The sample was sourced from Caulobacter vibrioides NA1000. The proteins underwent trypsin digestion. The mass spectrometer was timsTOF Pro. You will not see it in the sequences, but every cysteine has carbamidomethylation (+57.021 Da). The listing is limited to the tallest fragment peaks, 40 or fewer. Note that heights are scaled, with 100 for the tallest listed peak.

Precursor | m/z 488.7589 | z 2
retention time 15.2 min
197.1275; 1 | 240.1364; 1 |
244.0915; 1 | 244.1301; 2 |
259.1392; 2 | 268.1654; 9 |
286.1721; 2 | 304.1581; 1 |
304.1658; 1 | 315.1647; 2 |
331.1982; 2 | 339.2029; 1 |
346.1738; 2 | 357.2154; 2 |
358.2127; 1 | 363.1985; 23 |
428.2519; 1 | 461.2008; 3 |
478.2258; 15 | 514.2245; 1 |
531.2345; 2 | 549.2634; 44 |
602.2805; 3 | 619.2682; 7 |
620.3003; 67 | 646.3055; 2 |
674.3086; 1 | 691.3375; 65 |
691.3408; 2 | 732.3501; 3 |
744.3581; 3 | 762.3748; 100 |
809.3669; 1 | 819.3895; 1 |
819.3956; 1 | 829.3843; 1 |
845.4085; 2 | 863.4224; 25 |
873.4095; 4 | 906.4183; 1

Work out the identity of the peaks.
b2-H2O+ (197.1275), TAA internal (244.1301), y2-NH3+ (259.1392), b3-H2O+ (268.1654), TAAA internal (315.1647), b4-H2O+ (339.2029), y7++ (346.1738), b4+ (357.2154), y3+ (363.1985), b5+ (428.2519), y4-NH3+ (461.2008), y4+ (478.2258), y5+ (549.2634), y6+ (620.3003), y7-NH3+ (674.3086), y7+ (691.3375), y8-H2O+ (744.3581), y8+ (762.3748), y9-H2O+ (845.4085), y9+ (863.4224)

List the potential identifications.
- LTAAAADSTR (prob. 0.99)
Apparently also in the isolation window: APYAEDPSK, charge 2, m/z 489.23; its peaks: y3+ (331.1982), y6+ (646.3055), y7+ (809.3669), y8+ (906.4183)